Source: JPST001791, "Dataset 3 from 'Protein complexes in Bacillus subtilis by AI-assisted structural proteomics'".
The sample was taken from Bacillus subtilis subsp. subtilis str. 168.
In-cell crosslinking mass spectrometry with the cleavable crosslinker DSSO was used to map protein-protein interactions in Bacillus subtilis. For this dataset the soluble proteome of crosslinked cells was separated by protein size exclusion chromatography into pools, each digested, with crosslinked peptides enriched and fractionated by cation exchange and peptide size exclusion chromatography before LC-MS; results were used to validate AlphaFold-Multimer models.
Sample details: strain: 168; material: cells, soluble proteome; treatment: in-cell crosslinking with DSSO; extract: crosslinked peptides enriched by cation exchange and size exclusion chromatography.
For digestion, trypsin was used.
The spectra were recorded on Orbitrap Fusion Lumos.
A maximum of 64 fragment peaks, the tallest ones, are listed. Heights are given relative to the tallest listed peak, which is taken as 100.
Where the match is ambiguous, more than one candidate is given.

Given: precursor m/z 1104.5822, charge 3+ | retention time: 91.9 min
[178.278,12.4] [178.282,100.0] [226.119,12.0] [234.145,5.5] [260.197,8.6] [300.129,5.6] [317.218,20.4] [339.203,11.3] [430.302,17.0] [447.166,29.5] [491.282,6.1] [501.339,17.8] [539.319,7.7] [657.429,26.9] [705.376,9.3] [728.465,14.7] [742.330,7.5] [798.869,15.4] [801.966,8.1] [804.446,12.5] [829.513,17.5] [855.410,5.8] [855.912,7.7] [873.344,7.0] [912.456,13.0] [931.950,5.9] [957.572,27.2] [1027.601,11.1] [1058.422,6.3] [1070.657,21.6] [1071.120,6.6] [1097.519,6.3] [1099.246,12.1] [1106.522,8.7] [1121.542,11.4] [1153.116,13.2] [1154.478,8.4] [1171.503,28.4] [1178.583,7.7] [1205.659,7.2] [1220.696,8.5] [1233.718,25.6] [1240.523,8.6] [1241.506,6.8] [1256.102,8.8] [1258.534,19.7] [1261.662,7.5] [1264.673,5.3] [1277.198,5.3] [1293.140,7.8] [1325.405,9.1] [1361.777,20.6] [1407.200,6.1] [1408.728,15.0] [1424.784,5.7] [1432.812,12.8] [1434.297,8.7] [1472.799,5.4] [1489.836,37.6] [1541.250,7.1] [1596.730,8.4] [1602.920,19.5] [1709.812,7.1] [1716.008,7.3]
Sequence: GNQM[Oxidation]PDDVNALSPQIIIGAQYIQTAGVALGLK
Match probability: 50%
Next best: GNQM[Oxidation]PDDVNALSPQIIIGAQYIQTAGVALGIK (confidence 50%)
Measured neutral mass: 3310.725 Da
Peak annotations (best match):
- internal PQ, 226.119
- y2, 260.197
- b3, 300.129
- y3, 317.218
- internal PQI, 339.203
- y4, 430.302
- b4, 447.166
- y5, 501.339
- y7, 657.429
- y8, 728.465
- y16²⁺, 801.966
- y9, 829.513
- b8, 873.344
- y10, 957.572
- y20²⁺, 1027.601
- b10, 1058.422
- y11, 1070.657
- y21²⁺, 1071.120
- b11-NH3, 1154.478
- b11, 1171.503
- y12, 1233.718
- b12-H2O, 1240.523
- b12-NH3, 1241.506
- b12, 1258.534
- y13, 1361.777
- y28-NH3²⁺, 1424.784
- y14, 1432.812
- y15-NH3, 1472.799
- y15, 1489.836
- b15, 1596.730
- y16, 1602.920
- b16, 1709.812
- y17, 1716.008